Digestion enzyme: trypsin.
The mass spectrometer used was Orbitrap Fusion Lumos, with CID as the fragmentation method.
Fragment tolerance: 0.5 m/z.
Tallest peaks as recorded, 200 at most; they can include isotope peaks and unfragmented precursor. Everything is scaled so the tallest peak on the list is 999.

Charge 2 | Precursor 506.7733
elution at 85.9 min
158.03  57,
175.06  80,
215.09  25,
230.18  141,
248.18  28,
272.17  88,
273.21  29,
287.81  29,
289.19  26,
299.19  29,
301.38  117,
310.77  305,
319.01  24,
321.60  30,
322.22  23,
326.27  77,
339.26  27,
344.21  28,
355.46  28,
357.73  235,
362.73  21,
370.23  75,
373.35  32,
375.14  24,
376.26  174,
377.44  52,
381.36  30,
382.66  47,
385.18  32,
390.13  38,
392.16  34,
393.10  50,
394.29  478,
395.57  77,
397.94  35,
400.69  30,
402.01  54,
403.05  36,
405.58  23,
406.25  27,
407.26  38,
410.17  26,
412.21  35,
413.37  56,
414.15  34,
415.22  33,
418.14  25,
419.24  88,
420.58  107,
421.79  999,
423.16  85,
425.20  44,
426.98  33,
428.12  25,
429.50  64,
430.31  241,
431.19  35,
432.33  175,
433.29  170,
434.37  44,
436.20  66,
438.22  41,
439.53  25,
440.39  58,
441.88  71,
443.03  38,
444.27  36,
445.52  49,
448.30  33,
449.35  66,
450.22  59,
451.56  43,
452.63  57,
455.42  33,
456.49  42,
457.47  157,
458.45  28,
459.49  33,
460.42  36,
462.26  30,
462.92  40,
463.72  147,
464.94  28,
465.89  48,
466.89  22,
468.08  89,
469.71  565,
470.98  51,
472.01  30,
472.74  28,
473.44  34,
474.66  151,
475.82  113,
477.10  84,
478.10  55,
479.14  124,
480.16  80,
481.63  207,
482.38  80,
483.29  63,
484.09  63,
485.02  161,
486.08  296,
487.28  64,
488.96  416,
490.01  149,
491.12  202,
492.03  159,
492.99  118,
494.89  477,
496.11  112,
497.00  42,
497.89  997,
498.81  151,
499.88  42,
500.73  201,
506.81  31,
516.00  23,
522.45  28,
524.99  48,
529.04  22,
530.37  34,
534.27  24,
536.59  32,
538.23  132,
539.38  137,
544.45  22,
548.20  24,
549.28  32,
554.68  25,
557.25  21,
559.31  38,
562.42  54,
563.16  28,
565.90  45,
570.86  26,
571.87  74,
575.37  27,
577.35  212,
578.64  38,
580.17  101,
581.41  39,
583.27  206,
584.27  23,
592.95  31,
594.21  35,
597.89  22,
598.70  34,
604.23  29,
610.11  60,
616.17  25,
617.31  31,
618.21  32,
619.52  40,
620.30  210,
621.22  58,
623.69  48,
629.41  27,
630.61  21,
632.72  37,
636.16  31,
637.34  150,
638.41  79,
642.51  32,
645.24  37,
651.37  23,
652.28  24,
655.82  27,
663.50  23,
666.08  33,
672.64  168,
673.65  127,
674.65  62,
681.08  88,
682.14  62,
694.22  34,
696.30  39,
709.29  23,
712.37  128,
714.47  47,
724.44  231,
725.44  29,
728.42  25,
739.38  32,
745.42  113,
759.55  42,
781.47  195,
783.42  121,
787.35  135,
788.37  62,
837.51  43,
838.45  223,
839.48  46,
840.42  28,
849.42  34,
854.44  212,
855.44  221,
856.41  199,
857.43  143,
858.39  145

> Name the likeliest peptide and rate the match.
{"[TMT6plex]-AEFFGGR": "secure, 99%"}

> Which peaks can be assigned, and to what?
m/z 175.06: y1
m/z 289.19: y3
m/z 583.27: y5
m/z 712.37: y6
m/z 301.38: b1
m/z 430.31: b2
m/z 577.35: b3
m/z 724.44: b4
m/z 781.47: b5
m/z 838.45: b6
m/z 272.17: y3-NH3
m/z 419.24: y4-NH3
m/z 559.31: b3-H2O
m/z 497.89: precursor-H2O(2+)
m/z 431.19: b2 iso1
m/z 584.27: y5 iso1
m/z 725.44: b4 iso1
m/z 839.48: b6 iso1

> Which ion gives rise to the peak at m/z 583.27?
The identity of the m/z 583.27 peak is y5: the last 5 residues (FFGGR), charge 1+.